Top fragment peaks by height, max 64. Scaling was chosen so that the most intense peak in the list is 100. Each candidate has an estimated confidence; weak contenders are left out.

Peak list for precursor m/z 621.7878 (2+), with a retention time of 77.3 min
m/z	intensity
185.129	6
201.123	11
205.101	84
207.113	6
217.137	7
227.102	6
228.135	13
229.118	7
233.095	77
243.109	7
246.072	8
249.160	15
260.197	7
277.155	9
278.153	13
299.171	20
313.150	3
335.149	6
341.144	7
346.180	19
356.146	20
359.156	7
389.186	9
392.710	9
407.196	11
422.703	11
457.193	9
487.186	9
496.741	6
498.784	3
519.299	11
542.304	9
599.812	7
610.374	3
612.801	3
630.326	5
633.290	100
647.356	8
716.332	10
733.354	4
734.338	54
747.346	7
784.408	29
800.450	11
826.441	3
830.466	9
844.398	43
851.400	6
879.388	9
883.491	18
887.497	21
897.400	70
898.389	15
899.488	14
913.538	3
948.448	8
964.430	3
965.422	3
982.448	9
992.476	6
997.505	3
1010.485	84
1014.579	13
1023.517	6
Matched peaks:
- a2, 205.101
- int(PQ[Deamidated]), 227.102
- b2, 233.095
- int(LY-CO), 249.160
- int(LY), 277.155
- y2, 278.153
- b3, 346.180
- int(PQ[Deamidated]E), 356.146
- y6-NH3++, 359.156
- y3-H2O, 389.186
- y3, 407.196
- int(TPQ[Deamidated]E), 457.193
- int(PQ[Deamidated]EM), 487.186
- y8-H2O++, 496.741
- y5, 633.290
- y6-H2O, 716.332
- y6, 734.338
- y7-H2O, 879.388
- y7, 897.400
- b8, 965.422
- y8-H2O, 992.476
- y8, 1010.485
Top hit: TMLYTPQ[Deamidated]EMK, probability 0.99
Theoretical neutral mass: 1241.5672 Da; Precursor mass error: -4.9 ppm; Intensity explained: 61%; Bond coverage: 6 of 9; Protein: RuvB-like 1 (RUVBL1, Q9Y265); Position in protein: 363-372; Organism: Homo sapiens; Measured neutral mass: 1241.561 Da; Order not fixed by the main ion series: T1-M2, P6-Q7, M9-K10

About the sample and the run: The sample was taken from Homo sapiens. Experimental condition: run type: fraction series; material: cell lysate tryptic digest; method: 2D SCX-RP UHPLC-MS/MS, long gradients; fraction: SCX 20 mM salt step. Enzyme used for proteolysis: trypsin. Fragmentation was carried out by HCD.